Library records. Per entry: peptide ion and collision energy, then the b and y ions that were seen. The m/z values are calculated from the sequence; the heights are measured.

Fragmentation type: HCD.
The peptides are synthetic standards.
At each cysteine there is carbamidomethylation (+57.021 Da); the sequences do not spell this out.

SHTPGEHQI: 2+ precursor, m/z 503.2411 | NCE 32
	(132.10 751) [y1]
	(225.10 10000) [b2]
	(260.16 759) [y2]
	(326.15 4263) [b3]
	(373.66 894) [b7 2+]
	(397.22 1492) [y3]
	(437.69 1427) [b8 2+]
	(583.28 1038) [y5]
	(680.34 6060) [y6]
	(746.32 912) [b7]
	(781.38 1702) [y7]

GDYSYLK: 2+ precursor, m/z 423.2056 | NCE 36
	(147.11 10000) [y1]
	(173.06 3005) [b2]
	(260.20 9170) [y2]
	(336.12 640) [b3]
	(337.18 69) [y5 2+]
	(423.15 99) [b4]
	(423.26 3240) [y3]
	(510.29 7324) [y4]
	(673.36 1368) [y5]

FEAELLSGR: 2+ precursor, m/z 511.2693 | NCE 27
	(175.12 553) [y1]
	(277.12 6094) [b2]
	(319.17 1675) [y3]
	(348.16 1455) [b3]
	(432.26 2822) [y4]
	(477.20 853) [b4]
	(545.34 3259) [y5]
	(674.38 2520) [y6]
	(745.42 10000) [y7]
	(874.46 1327) [y8]

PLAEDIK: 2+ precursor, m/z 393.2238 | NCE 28
	(147.11 6768) [y1]
	(211.14 5757) [b2]
	(260.20 8511) [y2]
	(282.18 1516) [b3]
	(375.22 626) [y3]
	(411.22 580) [b4]
	(504.27 1234) [y4]
	(526.25 6167) [b5]
	(575.30 10000) [y5]
	(639.33 482) [b6]
	(688.39 8765) [y6]

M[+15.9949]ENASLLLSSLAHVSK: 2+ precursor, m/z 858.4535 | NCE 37
	(147.11 829) [y1]
	(234.14 3049) [y2]
	(277.09 10000) [b2]
	(333.21 2837) [y3]
	(391.13 8228) [b3]
	(462.17 5410) [b4]
	(470.27 8447) [y4]
	(471.27 1179) [y9 2+]
	(541.31 4949) [y5]
	(549.20 792) [b5]
	(654.39 1705) [y6]
	(662.28 734) [b6]
	(741.43 2593) [y7]
	(828.46 5288) [y8]
	(941.54 4983) [y9]
	(1054.63 4504) [y10]
	(1254.74 2440) [y12]
	(1325.78 1027) [y13]
	(1439.82 728) [y14]